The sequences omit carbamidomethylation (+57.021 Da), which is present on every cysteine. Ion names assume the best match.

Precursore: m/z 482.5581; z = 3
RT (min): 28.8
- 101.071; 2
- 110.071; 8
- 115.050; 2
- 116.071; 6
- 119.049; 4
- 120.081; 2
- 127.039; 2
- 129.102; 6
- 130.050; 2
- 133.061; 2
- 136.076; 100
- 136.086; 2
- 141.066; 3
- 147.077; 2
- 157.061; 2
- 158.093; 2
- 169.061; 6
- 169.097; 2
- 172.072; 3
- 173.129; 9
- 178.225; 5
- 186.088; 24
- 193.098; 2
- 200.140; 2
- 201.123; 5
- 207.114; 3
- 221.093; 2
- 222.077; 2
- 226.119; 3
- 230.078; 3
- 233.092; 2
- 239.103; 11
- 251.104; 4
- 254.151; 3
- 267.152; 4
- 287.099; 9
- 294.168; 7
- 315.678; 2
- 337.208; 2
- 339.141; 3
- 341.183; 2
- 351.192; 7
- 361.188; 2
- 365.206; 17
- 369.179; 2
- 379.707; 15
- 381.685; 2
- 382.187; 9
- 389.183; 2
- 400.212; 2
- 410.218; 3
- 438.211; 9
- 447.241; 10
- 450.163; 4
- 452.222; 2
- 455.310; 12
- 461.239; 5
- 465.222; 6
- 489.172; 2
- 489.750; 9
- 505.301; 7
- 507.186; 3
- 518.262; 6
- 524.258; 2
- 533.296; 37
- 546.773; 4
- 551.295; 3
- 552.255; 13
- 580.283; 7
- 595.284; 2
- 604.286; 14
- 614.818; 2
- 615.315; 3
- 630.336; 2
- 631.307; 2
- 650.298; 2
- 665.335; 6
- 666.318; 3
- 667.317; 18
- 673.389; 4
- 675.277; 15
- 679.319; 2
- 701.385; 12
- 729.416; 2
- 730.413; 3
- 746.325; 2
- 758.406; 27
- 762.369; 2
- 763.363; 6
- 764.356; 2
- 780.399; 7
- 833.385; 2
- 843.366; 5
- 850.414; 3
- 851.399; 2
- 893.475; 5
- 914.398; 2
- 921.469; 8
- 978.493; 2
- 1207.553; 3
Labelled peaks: y2 +YG = 239.103, b2 +RH = 294.168, b3 +A = 365.206, b5 +PA = 533.296, b5^2 = 267.152, b6^2 +P = 315.678, b7 +A = 701.385, b8 +G = 758.406, b8^2 = 379.707, b9 +Y = 921.469, b9^2 = 461.239, b10 +G = 978.493, b10^2 = 489.750, b11^2 +G = 518.262, b12^2 +G = 546.773, b13 +D = 1207.553, b13^2 = 604.286, y2-H2O = 221.093, y5-H2O = 450.163, y6-H2O = 507.186, b13-H2O^2 = 595.284, a3 = 337.208, a5 = 505.301, a7 = 673.389, a8 = 730.413, a9 = 893.475, int GG = 115.050, int AP = 169.097, int GGG = 172.072, int PAG = 226.119, int GGD = 230.078, int GGGD = 287.099, int PAGY = 389.183, Imm-H = 110.071, Imm-Y = 136.076
Suggested sequence: RHAPAPAGYGGGDYG
Est. probability: 0.99
Molecular formula: C63H88N20O20
Error: +2.8 ppm
Backbone bonds with an ion: 11 of 14
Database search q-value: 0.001

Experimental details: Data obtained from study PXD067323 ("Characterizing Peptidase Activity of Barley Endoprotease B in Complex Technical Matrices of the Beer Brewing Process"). Species listed for the study: Hordeum vulgare subsp. vulgare and Komagataella phaffii. The spectra come from peptides that were not subjected to protease digestion. Precursors were fragmented using HCD; instrument: Orbitrap Fusion Lumos.